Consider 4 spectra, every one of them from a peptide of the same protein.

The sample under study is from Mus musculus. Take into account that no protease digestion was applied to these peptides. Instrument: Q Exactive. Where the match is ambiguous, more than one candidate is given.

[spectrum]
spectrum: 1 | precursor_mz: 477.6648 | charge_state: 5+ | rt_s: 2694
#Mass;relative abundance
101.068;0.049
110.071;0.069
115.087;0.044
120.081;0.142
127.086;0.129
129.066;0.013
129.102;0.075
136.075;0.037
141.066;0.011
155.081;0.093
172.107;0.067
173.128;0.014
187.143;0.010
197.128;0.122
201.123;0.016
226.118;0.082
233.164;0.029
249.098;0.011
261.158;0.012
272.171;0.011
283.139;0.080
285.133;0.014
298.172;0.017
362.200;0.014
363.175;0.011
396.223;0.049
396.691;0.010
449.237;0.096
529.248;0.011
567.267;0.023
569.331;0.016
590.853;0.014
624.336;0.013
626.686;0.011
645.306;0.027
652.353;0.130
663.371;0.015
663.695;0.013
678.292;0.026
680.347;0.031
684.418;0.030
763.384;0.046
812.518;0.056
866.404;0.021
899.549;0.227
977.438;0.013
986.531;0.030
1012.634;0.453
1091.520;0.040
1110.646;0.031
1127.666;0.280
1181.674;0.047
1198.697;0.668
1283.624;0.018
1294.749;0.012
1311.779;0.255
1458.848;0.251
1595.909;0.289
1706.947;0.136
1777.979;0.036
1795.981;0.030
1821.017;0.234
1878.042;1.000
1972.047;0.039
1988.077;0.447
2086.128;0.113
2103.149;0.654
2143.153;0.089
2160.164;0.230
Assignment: (-17.03)-QLGPQGPQHFIADLSKKQRPR
Posterior probability: 99%
Next best: none in contention
Peaks accounted for:
| m/z | ion |
|---|---|
| 1878.042 | y16+ |
| 1198.697 | y10+ |
| 2103.149 | y18+ |
| 1012.634 | y8+ |
| 1988.077 | y17-H2O+ |
| 1595.909 | y13+ |
| 1127.666 | y9+ |
| 1311.779 | y11+ |
| 1458.848 | y12+ |
| 1821.017 | y15+ |
| 2160.164 | y19+ |
| 899.549 | y7+ |
| 120.081 | immonium F |
| 1706.947 | y14-NH3+ |
| 127.086 | internal-GP-CO |
| 197.128 | a2+ |
| 2086.128 | y18-NH3+ |
| 155.081 | internal-GP |
| 2143.153 | y19-NH3+ |
| 226.118 | internal-PQ |
| 283.139 | internal-GPQ |
| 110.071 | immonium H |
| 812.518 | y6+ |
| 396.223 | internal-LGPQ |
| 1181.674 | y10-NH3+ |
| 684.418 | y5+ |
| 233.164 | internal-FI-CO |
| 645.306 | internal-PQGPQH |
| 201.123 | internal-LS |
| 173.128 | internal-LS-CO |
| 285.133 | internal-HF |
| 590.853 | y10-H2O++ |
| 261.158 | internal-FI |
| 1294.749 | y11-NH3+ |
| 272.171 | y2+ |
| 626.686 | y16+++ |
| 363.175 | internal-PQH |

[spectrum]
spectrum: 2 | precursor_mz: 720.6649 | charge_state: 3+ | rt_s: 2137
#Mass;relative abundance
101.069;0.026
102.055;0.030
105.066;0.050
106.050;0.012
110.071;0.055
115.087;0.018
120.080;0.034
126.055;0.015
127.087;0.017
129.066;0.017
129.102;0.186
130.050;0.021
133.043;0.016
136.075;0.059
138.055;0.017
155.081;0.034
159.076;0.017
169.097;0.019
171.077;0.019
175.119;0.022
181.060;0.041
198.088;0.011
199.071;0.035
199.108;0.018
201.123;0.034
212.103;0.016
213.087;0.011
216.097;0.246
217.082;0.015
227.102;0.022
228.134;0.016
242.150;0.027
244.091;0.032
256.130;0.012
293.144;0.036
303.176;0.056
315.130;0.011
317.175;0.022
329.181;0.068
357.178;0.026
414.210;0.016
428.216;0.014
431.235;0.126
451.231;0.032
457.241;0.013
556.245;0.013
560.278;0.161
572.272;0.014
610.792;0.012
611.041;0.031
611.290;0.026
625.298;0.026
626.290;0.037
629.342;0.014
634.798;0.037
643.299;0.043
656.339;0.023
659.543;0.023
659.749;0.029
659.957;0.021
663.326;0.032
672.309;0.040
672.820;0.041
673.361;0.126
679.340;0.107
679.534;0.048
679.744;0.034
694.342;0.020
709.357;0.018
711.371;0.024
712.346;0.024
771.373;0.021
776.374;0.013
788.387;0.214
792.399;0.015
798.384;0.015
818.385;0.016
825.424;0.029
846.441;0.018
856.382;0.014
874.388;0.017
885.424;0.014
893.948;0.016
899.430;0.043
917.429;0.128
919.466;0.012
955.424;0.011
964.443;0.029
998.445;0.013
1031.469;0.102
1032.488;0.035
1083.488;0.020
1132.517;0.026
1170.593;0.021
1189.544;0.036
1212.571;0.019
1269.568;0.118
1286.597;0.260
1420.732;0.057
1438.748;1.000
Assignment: SQLQDASSGPGTNEDLEQRQ
Posterior probability: 99%
Next best: none in contention
Peaks accounted for:
| m/z | ion |
|---|---|
| 1286.597 | y11+ |
| 216.097 | b2+ |
| 788.387 | y6+ |
| 560.278 | y4+ |
| 917.429 | y7+ |
| 673.361 | y5+ |
| 431.235 | y3+ |
| 1269.568 | y11-NH3+ |
| 1031.469 | y8+ |
| 329.181 | b3+ |
| 303.176 | y2+ |
| 643.299 | b6+ |
| 672.309 | y12++ |
| 634.798 | y11-H2O++ |
| 1189.544 | y10+ |
| 199.071 | b2-NH3+ |
| 155.081 | internal-GP |
| 244.091 | internal-QD |
| 102.055 | immonium E |
| 964.443 | y18-NH3++ |
| 242.150 | internal-QL |
| 101.069 | immonium Q |
| 357.178 | internal-LQD |
| 625.298 | b6-H2O+ |
| 1132.517 | y9+ |
| 656.339 | y5-NH3+ |
| 130.050 | y1-NH3+ |
| 127.087 | internal-GP-CO |
| 159.076 | internal-AS |
| 874.388 | b9+ |
| 129.066 | y1-H2O+ |
| 414.210 | y3-NH3+ |
| 212.103 | internal-GPG |
| 856.382 | b9-H2O+ |
| 572.272 | b5+ |
| 428.216 | internal-LQDA |
| 457.241 | b4+ |
| 998.445 | b19-H2O++ |
| 256.130 | internal-PGT |
| 315.130 | internal-QDA |
| 198.088 | b2-H2O+ |

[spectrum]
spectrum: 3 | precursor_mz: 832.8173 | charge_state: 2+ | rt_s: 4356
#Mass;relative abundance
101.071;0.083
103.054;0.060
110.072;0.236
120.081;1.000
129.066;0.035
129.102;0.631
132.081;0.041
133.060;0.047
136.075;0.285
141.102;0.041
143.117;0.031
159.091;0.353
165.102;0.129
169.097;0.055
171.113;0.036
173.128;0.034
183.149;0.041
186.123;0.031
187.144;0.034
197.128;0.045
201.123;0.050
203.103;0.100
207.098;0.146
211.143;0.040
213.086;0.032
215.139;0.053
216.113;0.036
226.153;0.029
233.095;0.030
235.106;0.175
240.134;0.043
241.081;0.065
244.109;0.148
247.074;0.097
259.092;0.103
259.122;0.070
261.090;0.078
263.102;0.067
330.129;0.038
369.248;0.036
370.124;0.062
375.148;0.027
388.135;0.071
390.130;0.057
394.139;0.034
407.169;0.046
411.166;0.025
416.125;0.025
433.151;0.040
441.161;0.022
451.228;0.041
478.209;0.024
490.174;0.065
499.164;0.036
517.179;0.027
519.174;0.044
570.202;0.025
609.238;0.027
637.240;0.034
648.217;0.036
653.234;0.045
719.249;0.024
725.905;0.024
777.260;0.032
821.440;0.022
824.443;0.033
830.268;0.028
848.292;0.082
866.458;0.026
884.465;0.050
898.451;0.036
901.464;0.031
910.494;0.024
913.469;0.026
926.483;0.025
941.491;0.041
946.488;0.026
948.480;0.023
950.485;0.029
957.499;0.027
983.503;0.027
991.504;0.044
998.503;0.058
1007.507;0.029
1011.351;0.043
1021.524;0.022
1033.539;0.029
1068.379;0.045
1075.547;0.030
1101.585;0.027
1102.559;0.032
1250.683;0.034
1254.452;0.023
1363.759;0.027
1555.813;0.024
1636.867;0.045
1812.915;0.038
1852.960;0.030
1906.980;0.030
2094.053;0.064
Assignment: MEEEEEAYGWMDF-(-0.98)
Posterior probability: 99%
Next best: none in contention
Peaks accounted for:
| m/z | ion |
|---|---|
| 120.081 | immonium F |
| 159.091 | immonium W |
| 136.075 | immonium Y |
| 165.102 | y1+ |
| 848.292 | b7+ |
| 261.090 | b2+ |
| 388.135 | internal-EEE |
| 490.174 | internal-GWMD |
| 370.124 | internal-EEE-H2O |
| 390.130 | b3+ |
| 407.169 | internal-YGW |
| 1068.379 | b9+ |
| 519.174 | b4+ |
| 1011.351 | b8+ |
| 433.151 | internal-WMD |
| 330.129 | internal-EEA |
| 648.217 | b5+ |
| 777.260 | b6+ |
| 233.095 | a2+ |
| 375.148 | internal-GWM |
| 517.179 | internal-EEEE |
| 411.166 | y3+ |
| 478.209 | internal-AYGW |
| 1254.452 | b10+ |

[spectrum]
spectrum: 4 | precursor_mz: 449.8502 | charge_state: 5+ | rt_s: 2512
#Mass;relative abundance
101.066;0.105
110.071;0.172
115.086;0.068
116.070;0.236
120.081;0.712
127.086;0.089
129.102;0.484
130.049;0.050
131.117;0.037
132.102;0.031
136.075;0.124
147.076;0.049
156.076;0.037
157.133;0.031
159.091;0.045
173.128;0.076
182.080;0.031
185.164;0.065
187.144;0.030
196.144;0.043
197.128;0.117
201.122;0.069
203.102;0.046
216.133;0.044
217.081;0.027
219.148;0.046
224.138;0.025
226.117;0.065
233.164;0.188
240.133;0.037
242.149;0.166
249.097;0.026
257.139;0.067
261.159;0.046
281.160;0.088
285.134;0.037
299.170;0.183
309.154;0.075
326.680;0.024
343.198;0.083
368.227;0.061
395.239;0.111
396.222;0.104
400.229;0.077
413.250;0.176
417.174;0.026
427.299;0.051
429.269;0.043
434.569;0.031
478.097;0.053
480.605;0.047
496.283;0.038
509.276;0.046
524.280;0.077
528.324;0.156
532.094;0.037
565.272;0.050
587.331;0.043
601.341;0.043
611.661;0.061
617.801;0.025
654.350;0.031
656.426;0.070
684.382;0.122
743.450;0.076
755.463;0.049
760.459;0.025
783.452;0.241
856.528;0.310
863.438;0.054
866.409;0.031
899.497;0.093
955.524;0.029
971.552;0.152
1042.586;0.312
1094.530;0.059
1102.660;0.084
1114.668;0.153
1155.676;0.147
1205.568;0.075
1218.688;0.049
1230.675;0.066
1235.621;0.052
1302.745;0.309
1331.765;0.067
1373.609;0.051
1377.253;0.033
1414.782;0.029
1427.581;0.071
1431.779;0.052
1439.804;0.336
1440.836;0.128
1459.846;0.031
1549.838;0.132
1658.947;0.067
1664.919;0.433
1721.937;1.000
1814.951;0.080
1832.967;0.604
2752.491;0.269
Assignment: QLGPQGPQHFIADLSKKQRP
Posterior probability: 99%
Next best: none in contention
Peaks accounted for:
| m/z | ion |
|---|---|
| 1721.937 | y15+ |
| 120.081 | immonium F |
| 1832.967 | y16-NH3+ |
| 1664.919 | y14+ |
| 1439.804 | y12+ |
| 1042.586 | y9+ |
| 856.528 | y7+ |
| 1302.745 | y11+ |
| 116.070 | y1+ |
| 233.164 | internal-FI-CO |
| 299.170 | b3+ |
| 110.071 | immonium H |
| 242.149 | b2+ |
| 528.324 | y4+ |
| 971.552 | y8+ |
| 1155.676 | y10+ |
| 1549.838 | y13-H2O+ |
| 396.222 | b4+ |
| 281.160 | b3-H2O+ |
| 400.229 | y3+ |
| 524.280 | b5+ |
| 743.450 | y6+ |
| 173.128 | internal-LS-CO |
| 656.426 | y5+ |
| 201.122 | internal-LS |
| 257.139 | internal-HF-CO |
| 226.117 | internal-PQ |
| 368.227 | a4+ |
| 480.605 | y12+++ |
| 261.159 | internal-FI |
| 216.133 | internal-SK |
| 496.283 | a5+ |
| 285.134 | internal-HF |
| 224.138 | b2-H2O+ |

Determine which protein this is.
Gastrin (Gast, P48757).

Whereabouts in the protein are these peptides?
SQLQDASSGPGTNEDLEQRQ (27-46), QLGPQGPQHFIADLSKKQRP (59-78), QLGPQGPQHFIADLSKKQRPR (59-79), MEEEEEAYGWMDF (80-92).

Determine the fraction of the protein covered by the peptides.
They account for 54 of the protein's 101 residues (53%).